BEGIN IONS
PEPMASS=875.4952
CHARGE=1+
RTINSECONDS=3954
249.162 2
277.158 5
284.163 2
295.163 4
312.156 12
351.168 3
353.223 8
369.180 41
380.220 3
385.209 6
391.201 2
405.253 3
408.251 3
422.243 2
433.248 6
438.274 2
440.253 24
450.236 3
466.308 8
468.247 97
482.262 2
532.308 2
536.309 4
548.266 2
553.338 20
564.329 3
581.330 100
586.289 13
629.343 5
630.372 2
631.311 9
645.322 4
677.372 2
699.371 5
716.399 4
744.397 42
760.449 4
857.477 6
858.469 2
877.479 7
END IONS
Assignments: 277.158 = y2-H2O; 284.163 = a3; 295.163 = y2; 312.156 = b3; 351.168 = b4-H2O; 353.223 = internal PVGV; 369.180 = b4; 408.251 = y3; 433.248 = internal GVLY; 440.253 = a5; 450.236 = b5-H2O; 466.308 = internal PVGVL; 468.247 = b5; 553.338 = a6; 564.329 = y5; 581.330 = b6; 716.399 = a7; 744.397 = b7; 760.449 = y7; 857.477 = precursor-H2O; 858.469 = precursor-NH3
Call: DPVGVLYI - 99%
Modifications: none
Theoretical neutral mass: 874.4800 Da
Mass error: +9.0 ppm
Bond coverage: 6 of 7
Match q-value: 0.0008
Source protein: JNK1/MAPK8-associated membrane protein (JKAMP, Q9P055)
Organism: Homo sapiens
Precursor neutral mass: 874.488 Da
Order not shown by the fragments: P2-V3

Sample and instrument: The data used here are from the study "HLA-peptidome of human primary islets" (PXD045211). The specimen is from Homo sapiens. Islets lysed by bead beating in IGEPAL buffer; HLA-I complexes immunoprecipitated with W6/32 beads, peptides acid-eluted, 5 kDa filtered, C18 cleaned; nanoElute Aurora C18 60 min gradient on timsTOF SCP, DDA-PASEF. Recorded for this sample: material: pancreatic islets; clinical group: non-diabetic donor; treatment: none (untreated); extract: HLA class I-bound peptides (W6/32 immunoprecipitation). No protease was added before measurement. Spectrometer: timsTOF SCP.